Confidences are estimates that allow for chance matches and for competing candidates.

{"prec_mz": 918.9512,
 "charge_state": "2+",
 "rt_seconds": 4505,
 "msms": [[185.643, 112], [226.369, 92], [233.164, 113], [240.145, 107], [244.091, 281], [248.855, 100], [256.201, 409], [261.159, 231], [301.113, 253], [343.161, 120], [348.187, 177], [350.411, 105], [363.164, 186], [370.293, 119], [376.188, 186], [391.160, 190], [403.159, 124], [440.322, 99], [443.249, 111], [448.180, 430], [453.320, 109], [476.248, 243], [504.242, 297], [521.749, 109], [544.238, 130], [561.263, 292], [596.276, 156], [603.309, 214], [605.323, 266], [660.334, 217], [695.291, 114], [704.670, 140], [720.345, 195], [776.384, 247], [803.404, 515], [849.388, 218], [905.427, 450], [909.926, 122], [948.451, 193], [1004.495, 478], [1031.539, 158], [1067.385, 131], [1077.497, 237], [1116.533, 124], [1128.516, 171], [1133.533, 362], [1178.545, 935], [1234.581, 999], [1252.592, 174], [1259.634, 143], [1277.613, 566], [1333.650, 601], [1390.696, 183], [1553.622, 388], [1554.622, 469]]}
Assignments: -
Top hit: unidentified

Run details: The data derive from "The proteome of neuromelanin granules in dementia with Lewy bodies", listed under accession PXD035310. This sample is of Homo sapiens origin. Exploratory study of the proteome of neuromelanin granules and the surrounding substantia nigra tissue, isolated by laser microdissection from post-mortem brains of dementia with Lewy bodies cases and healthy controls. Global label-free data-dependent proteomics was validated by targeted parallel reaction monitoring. Digestion protease: trypsin. The mass spectrometer used was Orbitrap Fusion Lumos, with HCD as the fragmentation method.